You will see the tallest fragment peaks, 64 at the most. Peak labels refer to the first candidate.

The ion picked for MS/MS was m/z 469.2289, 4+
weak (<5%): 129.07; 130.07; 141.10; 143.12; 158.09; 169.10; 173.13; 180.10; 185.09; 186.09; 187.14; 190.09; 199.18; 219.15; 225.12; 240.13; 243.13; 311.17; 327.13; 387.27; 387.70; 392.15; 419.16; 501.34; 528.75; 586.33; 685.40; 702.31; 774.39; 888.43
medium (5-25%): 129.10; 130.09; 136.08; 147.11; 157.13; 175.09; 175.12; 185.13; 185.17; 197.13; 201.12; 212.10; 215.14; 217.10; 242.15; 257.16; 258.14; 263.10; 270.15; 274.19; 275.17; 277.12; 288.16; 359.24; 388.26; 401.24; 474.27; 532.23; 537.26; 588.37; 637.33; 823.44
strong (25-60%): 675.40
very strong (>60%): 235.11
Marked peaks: Imm-Y (136.08), y1-NH3 (158.09), y1 (175.12), b2 (277.12), y3 (359.24), y6^2+ (387.70), b3 (392.15), y4 (474.27), y9-NH3^2+ (528.75), y9^2+ (537.26), y5 (637.33), b6 (702.31), y6 (774.39), y7 (888.43)
Peptide call: IM[Dioxidation]DPNVVGQNHYDIAR (confidence 0.85); else something unlisted (confidence 0.15)
Mods: dioxidation on M2
Chemical formula: C79H124N24O27S
Calculated monoisotopic mass: 1872.8788 Da
Matched intensity: 16%
Bond coverage: 10 of 15
From protein: ATP synthase subunit beta, mitochondrial (atp-2, P46561)
Position in protein: 416-431
Protein's organism: Caenorhabditis elegans
Neutral mass: 1872.886 Da

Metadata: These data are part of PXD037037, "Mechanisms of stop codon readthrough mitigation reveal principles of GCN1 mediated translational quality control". The study covers Caenorhabditis elegans and Homo sapiens. Digested with trypsin. Mass spectrometer Q Exactive HF, fragmentation HCD.